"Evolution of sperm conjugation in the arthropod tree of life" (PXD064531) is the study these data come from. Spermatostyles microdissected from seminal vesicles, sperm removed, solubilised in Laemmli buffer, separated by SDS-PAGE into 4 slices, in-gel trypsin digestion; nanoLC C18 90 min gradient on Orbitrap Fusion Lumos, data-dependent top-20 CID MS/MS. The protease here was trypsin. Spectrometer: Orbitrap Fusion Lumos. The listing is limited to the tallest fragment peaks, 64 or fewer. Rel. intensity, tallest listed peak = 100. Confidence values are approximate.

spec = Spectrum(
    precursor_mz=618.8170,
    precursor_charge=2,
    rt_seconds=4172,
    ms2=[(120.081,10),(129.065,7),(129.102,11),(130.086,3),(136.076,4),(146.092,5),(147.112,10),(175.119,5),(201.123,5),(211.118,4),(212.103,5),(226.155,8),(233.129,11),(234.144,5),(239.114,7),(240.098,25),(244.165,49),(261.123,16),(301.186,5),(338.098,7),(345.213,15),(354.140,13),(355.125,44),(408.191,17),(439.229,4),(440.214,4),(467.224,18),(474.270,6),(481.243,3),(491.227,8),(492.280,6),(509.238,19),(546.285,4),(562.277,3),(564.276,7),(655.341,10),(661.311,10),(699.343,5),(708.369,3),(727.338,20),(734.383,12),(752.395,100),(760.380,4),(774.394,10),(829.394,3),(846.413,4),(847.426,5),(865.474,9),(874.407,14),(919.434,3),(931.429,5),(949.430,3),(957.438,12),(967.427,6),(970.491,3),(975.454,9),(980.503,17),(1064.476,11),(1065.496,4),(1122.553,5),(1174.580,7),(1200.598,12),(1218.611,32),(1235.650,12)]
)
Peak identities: 147.112 is y1 | 244.165 is y2 | 345.213 is y3 | 492.280 is y4 | 655.341 is y5 | 752.395 is y6 | 865.474 is y7 | 980.503 is y8 | 129.102 is y1-18 | 130.086 is y1-17 | 226.155 is y2-18 | 474.270 is y4-18 | 734.383 is y6-18 | 239.114 is b2-18 | 240.098 is b2-17 | 354.140 is b3-18 | 355.125 is b3-17 | 467.224 is b4-18 | 564.276 is b5-18 | 727.338 is b6-18 | 874.407 is b7-18 | 975.454 is b8-18 | 233.129 is int(PY-28) | 261.123 is int(PY) | 408.191 is int(PYF) | 509.238 is int(PYFT) | 120.081 is imm(F) | 136.076 is imm(Y)
Match: QQDLPYFTPK, very high, 99%
Mods: none
Formula: C58H85N13O17
Calculated mass: 1235.6186 Da
Share of listed intensity explained: 68%
Backbone bonds with an ion: 8 of 9
Source protein: Cytochrome b5 domain-containing protein 1 (g.11296, A0A1B6FRZ1)
Position in protein: 28-37
Neutral mass: 1235.619 Da
Order taken from the database: none